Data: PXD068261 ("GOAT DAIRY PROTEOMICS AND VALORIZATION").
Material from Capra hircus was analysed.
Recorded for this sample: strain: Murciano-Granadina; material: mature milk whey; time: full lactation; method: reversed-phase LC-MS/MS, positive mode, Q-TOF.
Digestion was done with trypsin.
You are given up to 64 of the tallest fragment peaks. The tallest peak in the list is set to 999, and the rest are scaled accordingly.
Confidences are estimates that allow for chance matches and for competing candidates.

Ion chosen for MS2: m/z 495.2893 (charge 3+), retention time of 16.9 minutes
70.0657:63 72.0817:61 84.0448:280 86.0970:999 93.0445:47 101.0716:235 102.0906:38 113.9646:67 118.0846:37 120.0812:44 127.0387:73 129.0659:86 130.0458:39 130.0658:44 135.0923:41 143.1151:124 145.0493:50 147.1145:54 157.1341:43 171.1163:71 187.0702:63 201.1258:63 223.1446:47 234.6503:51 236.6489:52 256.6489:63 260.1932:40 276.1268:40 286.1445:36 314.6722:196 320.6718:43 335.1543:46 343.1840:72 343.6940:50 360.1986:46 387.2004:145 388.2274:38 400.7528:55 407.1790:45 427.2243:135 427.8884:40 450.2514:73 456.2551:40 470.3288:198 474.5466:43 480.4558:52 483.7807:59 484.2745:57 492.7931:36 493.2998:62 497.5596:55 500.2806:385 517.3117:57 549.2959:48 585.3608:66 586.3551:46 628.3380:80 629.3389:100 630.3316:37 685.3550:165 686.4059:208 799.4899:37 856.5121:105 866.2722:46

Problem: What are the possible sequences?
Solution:
- RETIQGITDPLLK	99%

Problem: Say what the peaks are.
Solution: 70.0657 (immonium P), 84.0448 (immonium E-H2O), 86.0970 (immonium L/I), 101.0716 (immonium Q), 147.1145 (y1), 260.1932 (y2), 314.6722 (b5++), 343.1840 (b6++), 387.2004 (b3), 450.2514 (b8++), 470.3288 (y4), 483.7807 (y9-H2O++), 484.2745 (y9-NH3++), 492.7931 (y9++), 500.2806 (b4), 585.3608 (y5), 628.3380 (b5), 685.3550 (b6), 686.4059 (y6), 799.4899 (y7), 856.5121 (y8)

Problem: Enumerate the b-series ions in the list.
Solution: b3, b4, b5, b6 and b8.

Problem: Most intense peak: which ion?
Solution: m/z 86.0970, ion immonium L/I, the immonium ion of leucine or isoleucine.